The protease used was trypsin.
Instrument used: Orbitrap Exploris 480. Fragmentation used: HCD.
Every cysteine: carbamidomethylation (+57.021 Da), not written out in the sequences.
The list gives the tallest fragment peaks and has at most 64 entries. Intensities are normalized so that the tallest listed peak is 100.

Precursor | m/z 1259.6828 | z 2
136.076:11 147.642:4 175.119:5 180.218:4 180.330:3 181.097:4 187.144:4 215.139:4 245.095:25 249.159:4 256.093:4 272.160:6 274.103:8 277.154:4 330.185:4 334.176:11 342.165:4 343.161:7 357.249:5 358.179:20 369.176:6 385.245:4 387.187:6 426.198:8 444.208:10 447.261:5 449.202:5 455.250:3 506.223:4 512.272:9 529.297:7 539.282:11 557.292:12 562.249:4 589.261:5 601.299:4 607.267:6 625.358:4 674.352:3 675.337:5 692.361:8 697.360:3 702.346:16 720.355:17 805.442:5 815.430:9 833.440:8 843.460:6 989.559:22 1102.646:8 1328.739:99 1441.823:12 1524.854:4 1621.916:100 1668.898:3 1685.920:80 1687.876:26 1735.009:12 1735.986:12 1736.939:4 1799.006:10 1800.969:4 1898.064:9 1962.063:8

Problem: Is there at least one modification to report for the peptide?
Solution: Yes, the peptide carries oxidation on M10.

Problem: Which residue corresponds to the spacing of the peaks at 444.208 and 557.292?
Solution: The gap amounts to 113.084; the matching residue is leucine or isoleucine (L/I) at residue mass 113.084.

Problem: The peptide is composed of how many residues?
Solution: Length: 23 residues.

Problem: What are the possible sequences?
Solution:
1) GDTIGIYLPM[+15.9949]IPELPIFMLAAAR 0.90

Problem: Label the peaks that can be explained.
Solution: 1621.916 is y15-64; 1328.739 is y12; 1685.920 is y15; 245.095 is internal PM[+15.9949]; 989.559 is y9; 358.179 is internal LPM[+15.9949]; 720.355 is b7; 702.346 is b7-18; 1441.823 is y13; 557.292 is b6; 334.176 is internal GIY; 136.076 is imm. Y; 539.282 is b6-18; 1799.006 is y16; 444.208 is b5; 1898.064 is y17-64; 815.430 is b8-18; 1102.646 is y10; 692.361 is a7; 426.198 is b5-18; 1962.063 is y17; 274.103 is b3; 833.440 is b8; 529.297 is a6; 843.460 is y15^2; 387.187 is b4; 369.176 is b4-18; 272.160 is internal TIG; 447.261 is internal IGIY; 175.119 is y1; 805.442 is a8; 277.154 is internal IY; 1524.854 is y14-64; 215.139 is internal TI; 385.245 is internal TIGI; 249.159 is internal IY-28; 256.093 is b3-18; 187.144 is internal TI-28; 697.360 is internal PM[+15.9949]IPEL; 1668.898 is y15-17

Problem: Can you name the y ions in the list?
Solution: y1, y9, y10, y12, y13, y15, y16 and y17.

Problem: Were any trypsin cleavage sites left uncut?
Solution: No missed cleavages.

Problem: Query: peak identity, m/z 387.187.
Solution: Peak m/z 387.187 -> b4: the first 4 residues (GDTI), charge 1+.

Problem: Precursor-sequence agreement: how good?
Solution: Compared with the calculated m/z (1259.6760), the error amounts to +5.4 ppm.